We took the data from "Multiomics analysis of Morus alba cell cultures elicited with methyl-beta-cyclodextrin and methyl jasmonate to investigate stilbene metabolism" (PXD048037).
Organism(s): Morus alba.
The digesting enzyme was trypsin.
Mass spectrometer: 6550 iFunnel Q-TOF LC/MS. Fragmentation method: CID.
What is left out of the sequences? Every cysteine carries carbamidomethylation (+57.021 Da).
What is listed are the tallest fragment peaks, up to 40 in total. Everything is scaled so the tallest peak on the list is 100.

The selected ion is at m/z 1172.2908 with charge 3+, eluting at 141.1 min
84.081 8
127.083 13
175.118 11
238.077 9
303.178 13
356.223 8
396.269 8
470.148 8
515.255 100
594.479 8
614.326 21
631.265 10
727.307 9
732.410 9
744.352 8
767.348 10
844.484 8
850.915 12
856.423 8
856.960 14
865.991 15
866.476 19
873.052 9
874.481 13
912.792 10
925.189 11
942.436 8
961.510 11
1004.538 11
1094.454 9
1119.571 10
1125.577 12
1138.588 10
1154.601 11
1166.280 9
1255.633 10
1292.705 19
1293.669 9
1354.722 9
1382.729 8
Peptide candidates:
1. VDTNSNLLTTITVDEPAPGLK[+43.0058]AIFSFIVPDQR | low
Neutral mass: 3513.851 Da
Peak labels:
84.081 8 ?
127.083 13 ?
175.118 11 y1
238.077 9 ?
303.178 13 y2
356.223 8 ?
396.269 8 ?
470.148 8 ?
515.255 100 y4
594.479 8 ?
614.326 21 y5
631.265 10 b6
727.307 9 ?
732.410 9 y12++
744.352 8 b7
767.348 10 ?
844.484 8 ?
850.915 12 ?
856.423 8 ?
856.960 14 ?
865.991 15 y15++
866.476 19 ?
873.052 9 ?
874.481 13 y7
912.792 10 ?
925.189 11 ?
942.436 8 ?
961.510 11 y8
1004.538 11 ?
1094.454 9 ?
1119.571 10 ?
1125.577 12 ?
1138.588 10 b22-H2O++
1154.601 11 b11-H2O
1166.280 9 prec-H2O+++
1255.633 10 b12-H2O
1292.705 19 y11
1293.669 9 ?
1354.722 9 b13-H2O
1382.729 8 ?